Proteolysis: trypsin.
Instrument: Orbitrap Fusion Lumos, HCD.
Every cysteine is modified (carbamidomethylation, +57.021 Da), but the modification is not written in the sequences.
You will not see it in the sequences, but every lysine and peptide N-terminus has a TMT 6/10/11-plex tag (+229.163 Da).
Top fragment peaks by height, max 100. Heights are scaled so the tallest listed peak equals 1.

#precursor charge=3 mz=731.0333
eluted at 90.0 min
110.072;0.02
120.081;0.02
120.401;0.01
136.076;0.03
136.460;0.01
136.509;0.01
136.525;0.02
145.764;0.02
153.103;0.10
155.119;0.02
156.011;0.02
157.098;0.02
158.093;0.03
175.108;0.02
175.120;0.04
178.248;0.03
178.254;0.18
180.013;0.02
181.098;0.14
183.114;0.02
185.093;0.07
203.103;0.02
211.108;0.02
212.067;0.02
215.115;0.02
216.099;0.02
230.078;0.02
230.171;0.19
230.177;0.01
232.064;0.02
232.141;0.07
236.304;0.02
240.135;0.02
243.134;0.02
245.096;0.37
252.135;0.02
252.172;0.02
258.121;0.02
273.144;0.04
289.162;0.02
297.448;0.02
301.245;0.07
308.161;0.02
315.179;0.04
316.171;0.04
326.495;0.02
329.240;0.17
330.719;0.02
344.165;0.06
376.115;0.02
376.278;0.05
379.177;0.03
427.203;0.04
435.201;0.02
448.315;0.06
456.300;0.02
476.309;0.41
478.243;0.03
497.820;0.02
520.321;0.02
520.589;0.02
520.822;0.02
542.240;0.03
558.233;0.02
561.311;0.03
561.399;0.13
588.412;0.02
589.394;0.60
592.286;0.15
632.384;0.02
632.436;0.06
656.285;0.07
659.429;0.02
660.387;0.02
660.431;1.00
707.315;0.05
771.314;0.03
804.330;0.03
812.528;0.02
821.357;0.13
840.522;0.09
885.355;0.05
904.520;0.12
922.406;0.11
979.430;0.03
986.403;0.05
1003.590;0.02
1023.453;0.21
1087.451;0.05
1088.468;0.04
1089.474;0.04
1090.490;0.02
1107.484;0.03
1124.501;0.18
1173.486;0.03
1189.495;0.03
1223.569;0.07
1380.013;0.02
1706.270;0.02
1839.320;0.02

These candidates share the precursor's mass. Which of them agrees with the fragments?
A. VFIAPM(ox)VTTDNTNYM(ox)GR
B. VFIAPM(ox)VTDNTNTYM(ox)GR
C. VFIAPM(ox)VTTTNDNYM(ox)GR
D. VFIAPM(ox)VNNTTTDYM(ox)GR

C = VFIAPM(ox)VTTTNDNYM(ox)GR. Number of matched b and y ions: 13 for A, 11 for B, 15 for C and 10 for D.

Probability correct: 0.99
What each peak is: 175.120 [y1], 232.141 [y2], 379.177 [y3], 542.240 [y4], 656.285 [y5], 771.314 [y6], 885.355 [y7], 986.403 [y8], 1087.451 [y9], 329.240 [b1], 476.309 [b2], 589.394 [b3], 660.431 [b4], 904.520 [b6], 1003.590 [b7], 158.093 [y1-NH3], 215.115 [y2-NH3], 315.179 [y3-CH4SO], 478.243 [y4-CH4SO], 592.286 [y5-CH4SO], 707.315 [y6-CH4SO], 821.357 [y7-CH4SO], 922.406 [y8-CH4SO], 1023.453 [y9-CH4SO], 1124.501 [y10-CH4SO], 1223.569 [y11-CH4SO], 840.522 [b6-CH4SO], 301.245 [a1], 448.315 [a2], 561.399 [a3], 632.436 [a4], 175.108 [internal TT-CO], 185.093 [internal TT-H2O], 203.103 [internal TT], 216.099 [internal TN], 230.078 [internal ND], 245.096 [internal PM(ox)], 344.165 [internal PM(ox)V], 120.081 [Imm-F], 136.076 [Imm-Y], 230.171 [whole tag]